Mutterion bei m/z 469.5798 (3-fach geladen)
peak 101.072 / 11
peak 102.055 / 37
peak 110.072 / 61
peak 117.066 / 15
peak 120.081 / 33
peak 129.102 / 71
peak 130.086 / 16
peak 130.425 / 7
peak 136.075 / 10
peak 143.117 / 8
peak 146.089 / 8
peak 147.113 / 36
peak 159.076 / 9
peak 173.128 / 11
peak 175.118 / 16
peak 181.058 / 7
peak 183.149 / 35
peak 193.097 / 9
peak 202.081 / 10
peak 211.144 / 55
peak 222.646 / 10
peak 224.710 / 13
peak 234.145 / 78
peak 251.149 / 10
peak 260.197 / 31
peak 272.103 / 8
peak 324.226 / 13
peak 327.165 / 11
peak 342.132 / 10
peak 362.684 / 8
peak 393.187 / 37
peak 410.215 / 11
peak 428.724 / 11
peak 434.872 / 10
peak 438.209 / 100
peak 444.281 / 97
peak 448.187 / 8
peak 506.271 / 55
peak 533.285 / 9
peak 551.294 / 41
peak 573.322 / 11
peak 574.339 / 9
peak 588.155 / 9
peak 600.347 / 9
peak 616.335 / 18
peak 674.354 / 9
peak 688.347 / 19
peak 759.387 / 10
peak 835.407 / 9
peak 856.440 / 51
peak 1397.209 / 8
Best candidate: (+57.02)-SGVHLPADEPISK
Certainty: 0.70
Ion assignments:
147.113 y1 +K
234.145 y2 +S
444.281 y4 +PI
222.646 y4^2+
573.322 y5 +E
688.347 y6 +D
759.387 y7 +A
856.440 y8 +P
428.724 y8^2+
202.081 b2 +(+57.02)-SG
438.209 b4 +VH
551.294 b5 +L
129.102 y1-H2O
130.086 y1-NH3
533.285 b5-H2O
117.066 a1
410.215 a4
183.149 int. LP-CO
211.144 int. LP
251.149 int. HL
102.055 E immonium
110.072 H immonium

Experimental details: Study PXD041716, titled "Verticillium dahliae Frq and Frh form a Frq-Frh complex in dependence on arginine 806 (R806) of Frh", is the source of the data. Taxonomy: Verticillium dahliae JR2. Digestion: trypsin. Analysis was carried out on Q Exactive HF. Fragment m/z values are singly charged equivalents where a charge could be assigned, and as recorded otherwise.